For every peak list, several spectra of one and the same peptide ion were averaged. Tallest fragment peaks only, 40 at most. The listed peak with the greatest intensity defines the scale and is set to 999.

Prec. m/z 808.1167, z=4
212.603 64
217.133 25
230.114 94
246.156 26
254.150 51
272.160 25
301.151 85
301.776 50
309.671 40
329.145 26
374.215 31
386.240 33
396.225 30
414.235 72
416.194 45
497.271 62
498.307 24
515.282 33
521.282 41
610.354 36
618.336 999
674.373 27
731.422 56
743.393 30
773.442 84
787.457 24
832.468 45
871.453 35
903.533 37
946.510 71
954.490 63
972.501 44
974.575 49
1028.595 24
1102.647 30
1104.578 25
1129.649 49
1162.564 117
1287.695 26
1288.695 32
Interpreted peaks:
| m/z | ion |
|---|---|
| 246.156 | y2 +AR |
| 374.215 | y3 +Q |
| 521.282 | y4 +F |
| 618.336 | y5 +P |
| 309.671 | y5++ |
| 731.422 | y6 +I |
| 832.468 | y7 +T |
| 946.510 | y8 +N |
| 1104.578 | y10 +GT |
| 230.114 | b3 +TGA |
| 301.151 | b4 +A |
| 414.235 | b5 +L |
| 515.282 | b6 +T |
| 743.393 | b8 +LD |
| 871.453 | b10 +GA |
| 972.501 | b11 +T |
| 396.225 | b5-H2O |
| 497.271 | b6-H2O |
| 610.354 | b7-H2O |
| 954.490 | b11-H2O |
| 386.240 | a5 |
Rank 1: TGAALTLDGATFS[Phospho]SETT[Phospho]LNNGTNTIPFQAR [outside chance] or TGAALTLDGATFS[Phospho]SET[Phospho]TLNNGTNTIPFQAR [outside chance] or TGAALTLDGATFSS[Phospho]ETT[Phospho]LNNGTNTIPFQAR [outside chance] or TGAALTLDGATFSSET[Phospho]T[Phospho]LNNGTNTIPFQAR [outside chance]
Positional isomers that this scan does not fully resolve.

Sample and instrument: The sample is from Escherichia coli. MS2 fragmentation method: HCD.